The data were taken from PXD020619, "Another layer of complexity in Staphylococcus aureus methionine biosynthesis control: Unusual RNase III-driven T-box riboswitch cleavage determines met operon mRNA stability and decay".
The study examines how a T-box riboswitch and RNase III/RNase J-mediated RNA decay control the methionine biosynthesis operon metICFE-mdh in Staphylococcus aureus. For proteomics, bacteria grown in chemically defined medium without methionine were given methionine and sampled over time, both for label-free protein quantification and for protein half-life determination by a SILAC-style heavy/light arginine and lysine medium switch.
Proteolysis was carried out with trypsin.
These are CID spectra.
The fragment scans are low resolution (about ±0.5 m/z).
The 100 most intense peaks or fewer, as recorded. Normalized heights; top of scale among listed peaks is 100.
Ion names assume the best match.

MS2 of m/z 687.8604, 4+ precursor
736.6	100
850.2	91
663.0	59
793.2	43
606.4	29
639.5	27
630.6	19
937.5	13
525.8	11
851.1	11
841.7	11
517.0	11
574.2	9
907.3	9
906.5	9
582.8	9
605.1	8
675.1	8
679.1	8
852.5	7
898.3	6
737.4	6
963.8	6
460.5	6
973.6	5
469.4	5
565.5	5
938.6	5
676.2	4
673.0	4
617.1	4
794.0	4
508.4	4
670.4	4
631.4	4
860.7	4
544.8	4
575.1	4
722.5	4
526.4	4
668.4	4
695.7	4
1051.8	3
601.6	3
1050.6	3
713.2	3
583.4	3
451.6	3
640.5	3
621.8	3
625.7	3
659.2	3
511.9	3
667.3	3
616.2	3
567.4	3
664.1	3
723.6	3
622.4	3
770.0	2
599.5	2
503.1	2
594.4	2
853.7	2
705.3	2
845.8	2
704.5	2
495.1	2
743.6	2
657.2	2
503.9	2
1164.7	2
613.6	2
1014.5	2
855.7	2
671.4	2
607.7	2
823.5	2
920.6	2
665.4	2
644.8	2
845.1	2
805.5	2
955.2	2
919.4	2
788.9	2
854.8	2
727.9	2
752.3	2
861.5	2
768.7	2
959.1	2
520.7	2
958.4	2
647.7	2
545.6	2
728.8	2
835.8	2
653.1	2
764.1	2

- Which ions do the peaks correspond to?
  606.4 -> y10++; 663.0 -> y11++; 736.6 -> y12++; 793.2 -> y13++; 850.2 -> y14++; 906.5 -> y15++; 605.1 -> y15+++; 594.4 -> b5+; 722.5 -> b6+; 937.5 -> b8+; 1050.6 -> b9+; 525.8 -> b9++; 1164.7 -> b10+; 582.8 -> b10++; 639.5 -> b11++; 630.6 -> b11-H2O++; 938.6 -> b8+ M+1

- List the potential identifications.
  LTHLEQTNINLFIGNWSNHQLQK (0.99)

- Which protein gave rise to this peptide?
  Staphostatin B (sspC, Q99V47), residues 16 to 38.

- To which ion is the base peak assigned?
  Ion y12++ is the peak at m/z 736.6: the last 12 residues (FIGNWSNHQLQK), charge 2+.

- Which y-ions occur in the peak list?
  y10, y11, y12, y13, y14 and y15.